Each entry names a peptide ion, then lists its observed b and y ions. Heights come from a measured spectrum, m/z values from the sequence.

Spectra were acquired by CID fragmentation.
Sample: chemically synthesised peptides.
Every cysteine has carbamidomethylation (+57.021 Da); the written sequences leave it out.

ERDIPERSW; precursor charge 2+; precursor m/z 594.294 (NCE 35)
205.0972 3 y1
286.1510 8 b2
292.1292 4 y2
306.1610 1 b5 2+
337.6665 2 y5 2+
401.1779 37 b3
448.2303 33 y3
451.7220 4 y7 2+
492.2489 32 b8 2+
514.2620 14 b4
529.7725 100 y8 2+
577.2729 10 y4
611.3148 3 b5
674.3256 35 y5
740.3574 14 b6
787.4097 42 y6
902.4366 13 y7

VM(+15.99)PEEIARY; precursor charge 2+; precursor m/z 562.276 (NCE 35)
247.1111 24 b2
338.1823 1 y2
409.2194 2 y3
439.2243 15 y7 2+
471.7393 10 b8 2+
512.7421 4 y8 2+
522.3035 2 y4
651.3461 2 y5
715.3331 1 b6
877.4414 100 y7

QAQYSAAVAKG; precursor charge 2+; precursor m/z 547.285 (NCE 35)
200.1030 24 b2
204.1343 26 y2
275.1714 58 y3
328.1616 13 b3
374.2398 53 y4
383.7083 2 y8 2+
445.2769 50 y5
447.7376 23 y9 2+
483.2562 5 y10 2+
491.2249 8 b4
509.7694 18 b10 2+
516.3140 54 y6
578.2569 2 b5
603.3461 100 y7
649.2940 4 b6
720.3311 7 b7
766.4094 90 y8
819.3995 17 b8
890.4366 25 b9
894.4680 44 y9
965.5051 3 y10

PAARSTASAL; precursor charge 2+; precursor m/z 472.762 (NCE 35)
169.0972 6 b2
203.1390 16 y2
240.1343 2 b3
242.1373 4 b5 2+
290.1711 7 y3
292.6612 2 b6 2+
328.1797 14 b7 2+
361.2082 4 y4
371.6957 45 b8 2+
396.2354 9 b4
407.2143 100 b9 2+
483.2674 4 b5
549.2878 1 y6
584.3151 9 b6
655.3522 35 b7
705.3890 2 y7
742.3842 44 b8
776.4261 20 y8
813.4213 49 b9
847.4632 8 y9

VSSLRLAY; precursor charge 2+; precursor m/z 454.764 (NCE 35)
182.0812 84 y1
187.1077 24 b2
253.1183 15 y2
274.1397 4 b3
328.7081 4 b6 2+
361.7134 6 y6 2+
364.2267 35 b7 2+
366.2024 4 y3
387.2238 5 b4
405.2294 4 y7 2+
522.3035 9 y4
543.3250 9 b5
635.3875 11 y5
656.4090 14 b6
722.4196 75 y6
727.4461 100 b7
809.4516 18 y7

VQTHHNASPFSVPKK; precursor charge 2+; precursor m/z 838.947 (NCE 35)
275.2078 4 y2
372.2605 71 y3
438.2096 6 b8 2+
466.2408 10 b4
471.3289 6 y4
558.3610 8 y5
560.2701 2 b10 2+
603.2997 22 b5
606.3302 14 y11 2+
653.3204 2 b12 2+
674.8597 35 y12 2+
701.8467 4 b13 2+
705.4294 2 y6
717.3427 18 b6
725.3835 47 y13 2+
765.8942 29 b14 2+
788.3798 24 b7
789.4128 14 y14 2+
802.4822 35 y7
875.4119 22 b8
889.5142 20 y8
960.5513 22 y9
1074.5942 49 y10
1119.5330 14 b10
1206.5651 6 b11
1211.6531 55 y11
1305.6334 100 b12
1348.7120 4 y12
1449.7598 6 y13

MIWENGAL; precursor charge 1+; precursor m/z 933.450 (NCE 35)
374.2034 3 y4
431.2112 3 b3
503.2460 7 y5
560.2537 19 b4
674.2966 20 b5
689.3253 54 y6
731.3181 17 b6
802.4094 100 y7